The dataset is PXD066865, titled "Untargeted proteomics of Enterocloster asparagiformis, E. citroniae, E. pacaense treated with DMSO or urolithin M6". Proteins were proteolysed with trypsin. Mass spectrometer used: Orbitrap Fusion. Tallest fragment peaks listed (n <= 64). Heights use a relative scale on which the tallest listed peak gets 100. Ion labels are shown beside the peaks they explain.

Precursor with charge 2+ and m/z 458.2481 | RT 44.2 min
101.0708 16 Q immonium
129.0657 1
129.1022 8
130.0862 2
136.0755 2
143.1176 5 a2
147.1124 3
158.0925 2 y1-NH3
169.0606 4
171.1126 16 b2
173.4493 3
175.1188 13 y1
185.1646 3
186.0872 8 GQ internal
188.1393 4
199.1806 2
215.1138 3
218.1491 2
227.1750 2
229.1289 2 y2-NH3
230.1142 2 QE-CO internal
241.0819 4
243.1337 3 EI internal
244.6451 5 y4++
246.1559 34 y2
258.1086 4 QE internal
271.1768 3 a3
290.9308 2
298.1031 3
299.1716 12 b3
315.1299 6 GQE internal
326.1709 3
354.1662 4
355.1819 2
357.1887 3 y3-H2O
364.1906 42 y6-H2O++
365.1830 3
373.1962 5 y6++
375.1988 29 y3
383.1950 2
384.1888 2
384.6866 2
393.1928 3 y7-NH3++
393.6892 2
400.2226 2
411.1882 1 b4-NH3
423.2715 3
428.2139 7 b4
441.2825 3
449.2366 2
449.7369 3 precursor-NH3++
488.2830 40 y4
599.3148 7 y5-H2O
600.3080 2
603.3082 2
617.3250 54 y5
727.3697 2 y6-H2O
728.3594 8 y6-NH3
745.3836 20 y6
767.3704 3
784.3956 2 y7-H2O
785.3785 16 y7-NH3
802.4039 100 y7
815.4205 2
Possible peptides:
1. IGQEIEAR	99%
Calculated mass: 914.4821 Da
Mass error: -0.5 ppm
Share of listed intensity explained: 85%
Protein: 4-hydroxy-3-methylbut-2-enyl diphosphate reductase (ispH, C0D1C6)
Protein's organism: [Clostridium] asparagiforme
Precursor neutral mass: 914.482 Da